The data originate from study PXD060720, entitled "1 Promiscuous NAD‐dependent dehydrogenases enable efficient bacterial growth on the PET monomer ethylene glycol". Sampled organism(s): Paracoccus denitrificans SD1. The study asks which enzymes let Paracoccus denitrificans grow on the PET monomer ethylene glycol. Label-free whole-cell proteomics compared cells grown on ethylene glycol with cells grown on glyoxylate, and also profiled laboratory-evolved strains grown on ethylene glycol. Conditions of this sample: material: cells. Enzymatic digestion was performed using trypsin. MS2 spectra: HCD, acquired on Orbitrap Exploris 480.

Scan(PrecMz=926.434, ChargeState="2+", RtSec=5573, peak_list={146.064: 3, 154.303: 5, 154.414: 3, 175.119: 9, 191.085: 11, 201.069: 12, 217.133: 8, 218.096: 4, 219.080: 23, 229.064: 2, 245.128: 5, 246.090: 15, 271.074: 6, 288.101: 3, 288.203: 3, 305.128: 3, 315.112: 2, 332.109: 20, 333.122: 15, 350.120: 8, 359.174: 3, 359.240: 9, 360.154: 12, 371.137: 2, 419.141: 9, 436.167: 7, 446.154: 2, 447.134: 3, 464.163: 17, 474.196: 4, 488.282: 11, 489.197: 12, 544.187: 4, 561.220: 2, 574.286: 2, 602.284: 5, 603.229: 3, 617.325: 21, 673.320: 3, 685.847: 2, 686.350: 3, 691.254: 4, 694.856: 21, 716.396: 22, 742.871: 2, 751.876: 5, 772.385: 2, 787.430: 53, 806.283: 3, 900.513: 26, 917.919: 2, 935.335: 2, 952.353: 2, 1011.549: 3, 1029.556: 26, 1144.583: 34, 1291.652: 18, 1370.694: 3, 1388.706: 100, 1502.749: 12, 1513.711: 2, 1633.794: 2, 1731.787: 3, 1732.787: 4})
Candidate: MSMNPFDEIAVEEAIR (0.99)
Modified residues: none
Molecular formula: C79H126N20O27S2
Calculated monoisotopic mass: 1850.8543 Da
Observed mass: 1850.853 Da
Order not fixed by the main ion series: M1-S2
Explained peaks:
| m/z | ion |
|---|---|
| 175.119 | y1 |
| 191.085 | a2 |
| 201.069 | b2-18 |
| 217.133 | PF-28 internal |
| 218.096 | MN-28 internal |
| 219.080 | b2 |
| 245.128 | PF internal |
| 246.090 | MN internal |
| 288.203 | y2 |
| 315.112 | SMN-18 internal |
| 332.109 | b3-18 |
| 333.122 | SMN internal |
| 350.120 | b3 |
| 359.174 | NPF internal |
| 359.240 | y3 |
| 360.154 | PFD internal |
| 436.167 | a4 |
| 446.154 | b4-18 |
| 447.134 | b4-17 |
| 464.163 | b4 |
| 474.196 | NPFD internal |
| 488.282 | y4 |
| 489.197 | PFDE internal |
| 544.187 | b5-17 |
| 561.220 | b5 |
| 602.284 | PFDEI internal |
| 617.325 | y5 |
| 673.320 | PFDEIA internal |
| 685.847 | y12-18^2 |
| 686.350 | y12-17^2 |
| 691.254 | b6-17 |
| 694.856 | y12^2 |
| 716.396 | y6 |
| 742.871 | y13-18^2 |
| 751.876 | y13^2 |
| 787.430 | y7 |
| 806.283 | b7-17 |
| 900.513 | y8 |
| 917.919 | p-17^2 |
| 935.335 | b8-17 |
| 952.353 | b8 |
| 1011.549 | y9-18 |
| 1029.556 | y9 |
| 1144.583 | y10 |
| 1291.652 | y11 |
| 1370.694 | y12-18 |
| 1388.706 | y12 |
| 1502.749 | y13 |
| 1633.794 | y14 |